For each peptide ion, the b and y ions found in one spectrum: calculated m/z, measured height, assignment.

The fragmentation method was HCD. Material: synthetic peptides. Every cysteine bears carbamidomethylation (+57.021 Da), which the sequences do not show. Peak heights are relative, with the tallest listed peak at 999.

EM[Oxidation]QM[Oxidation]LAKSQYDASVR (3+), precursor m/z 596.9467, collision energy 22
710.347 ... 999 [y6+]
527.270 ... 860 [y9++]
547.283 ... 820 [y5+]
562.788 ... 754 [y10++]
756.877 ... 509 [y13++]
619.330 ... 425 [y11++]
432.257 ... 292 [y4+]
692.848 ... 279 [y12++]
355.677 ... 260 [y6++]
925.437 ... 159 [y8+]
361.219 ... 153 [y3+]
463.222 ... 140 [y8++]
277.085 ... 135 [b2+]
540.247 ... 127 [b9++]
838.405 ... 118 [y7+]
476.217 ... 57 [b8++]
736.300 ... 54 [b6+]
951.427 ... 54 [b8+]
621.778 ... 51 [b10++]
175.119 ... 36 [y1+]

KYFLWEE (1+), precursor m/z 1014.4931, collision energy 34
552.318 ... 999 [b4+]
439.234 ... 667 [b3+]
738.397 ... 490 [b5+]
463.182 ... 363 [y3+]
867.440 ... 299 [b6+]
292.166 ... 247 [b2+]
277.103 ... 113 [y2+]
723.335 ... 54 [y5+]
148.060 ... 15 [y1+]

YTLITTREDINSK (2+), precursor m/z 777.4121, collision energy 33
1063.538 ... 999 [y9+]
1093.552 ... 879 [b9+]
234.145 ... 632 [y2+]
265.118 ... 588 [b2+]
1176.622 ... 533 [y10+]
645.357 ... 418 [y11++]
348.188 ... 417 [y3+]
1289.706 ... 390 [y11+]
461.272 ... 363 [y4+]
695.880 ... 321 [y12++]
1320.679 ... 308 [b11+]
147.113 ... 282 [y1+]
1206.636 ... 238 [b10+]
962.490 ... 234 [y8+]
378.202 ... 187 [b3+]
588.815 ... 178 [y10++]
1390.754 ... 103 [y12+]
1407.711 ... 95 [b12+]
861.442 ... 76 [y7+]
978.525 ... 75 [b8+]
532.273 ... 74 [y9++]
576.299 ... 68 [y5+]
491.286 ... 50 [b4+]
705.341 ... 48 [y6+]
547.280 ... 23 [b9++]
849.483 ... 21 [b7+]
592.334 ... 15 [b5+]

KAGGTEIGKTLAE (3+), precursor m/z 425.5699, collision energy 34
148.060 ... 999 [y1+]
544.273 ... 622 [b6+]
618.346 ... 414 [y6+]
219.098 ... 214 [y2+]
415.230 ... 213 [b5+]
731.430 ... 130 [y7+]
657.357 ... 68 [b7+]
573.804 ... 68 [y12++]
472.264 ... 67 [b10++]
257.161 ... 60 [b3+]
564.325 ... 57 [b12++]
200.139 ... 56 [b2+]
314.182 ... 55 [b4+]
842.473 ... 53 [b9+]
561.324 ... 48 [y5+]
714.378 ... 44 [b8+]
433.229 ... 35 [y4+]
528.806 ... 33 [b11++]
481.264 ... 23 [y9++]
366.219 ... 15 [y7++]
943.521 ... 10 [b10+]
332.182 ... 9 [y3+]